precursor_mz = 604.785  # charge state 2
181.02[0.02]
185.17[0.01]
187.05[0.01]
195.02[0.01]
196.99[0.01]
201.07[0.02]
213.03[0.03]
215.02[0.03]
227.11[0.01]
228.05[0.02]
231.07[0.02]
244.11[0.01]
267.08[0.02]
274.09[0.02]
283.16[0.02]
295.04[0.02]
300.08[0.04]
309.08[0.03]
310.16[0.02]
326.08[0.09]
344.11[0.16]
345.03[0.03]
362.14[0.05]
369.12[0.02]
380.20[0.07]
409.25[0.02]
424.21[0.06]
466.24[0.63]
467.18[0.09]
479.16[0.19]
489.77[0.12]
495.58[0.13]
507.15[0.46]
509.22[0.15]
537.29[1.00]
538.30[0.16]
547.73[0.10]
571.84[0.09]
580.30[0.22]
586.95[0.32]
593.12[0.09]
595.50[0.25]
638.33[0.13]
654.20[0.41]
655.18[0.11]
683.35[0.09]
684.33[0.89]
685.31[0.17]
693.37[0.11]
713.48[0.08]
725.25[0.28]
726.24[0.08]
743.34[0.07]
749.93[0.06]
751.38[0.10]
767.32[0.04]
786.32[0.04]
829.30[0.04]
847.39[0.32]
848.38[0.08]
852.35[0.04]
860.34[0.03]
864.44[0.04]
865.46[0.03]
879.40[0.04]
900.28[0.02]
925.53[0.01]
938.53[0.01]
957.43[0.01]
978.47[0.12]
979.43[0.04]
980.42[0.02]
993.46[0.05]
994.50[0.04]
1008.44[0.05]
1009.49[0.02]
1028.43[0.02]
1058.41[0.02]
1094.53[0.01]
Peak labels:
| m/z | ion |
|---|---|
| 369.12 | y3+ |
| 466.24 | y4+ |
| 537.29 | y5+ |
| 684.33 | y6+ |
| 847.39 | y7+ |
| 424.21 | y7++ |
| 978.47 | y8+ |
| 489.77 | y8++ |
| 231.07 | b2+ |
| 362.14 | b3+ |
| 743.34 | b6+ |
| 1058.41 | b9+ |
| 213.03 | b2-H2O+ |
| 344.11 | b3-H2O+ |
| 507.15 | b4-H2O+ |
| 654.20 | b5-H2O+ |
| 725.25 | b6-H2O+ |
| 467.18 | y4+ iso1 |
| 538.30 | y5+ iso1 |
| 655.18 | b5-H2O+ iso1 |
| 685.31 | y6+ iso1 |
| 726.24 | b6-H2O+ iso1 |
| 848.38 | y7+ iso1 |
| 979.43 | y8+ iso1 |
Match: ETMYFAPSMK[+4.0251]
Confidence: secure
Not ruled out: none found
Molecular formula: C54H77[2H]4N11O16S2 | Protein's organism: Homo sapiens | Precursor neutral mass: 1207.555 Da

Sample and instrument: The sample derives from Homo sapiens. SILAC (light/medium/heavy) GFP-Trap IP, SDS-PAGE, ten gel slices, in-gel trypsin digestion, nanoLC on LTQ Orbitrap Elite, CID in ion trap. Sample conditions: strain: Flp-In T-REx 293; material: cells; time: 3 h induction. Protease for the digest: trypsin. Instrument for these spectra: LTQ Orbitrap Elite. Fragment m/z values are accurate only to about 0.5.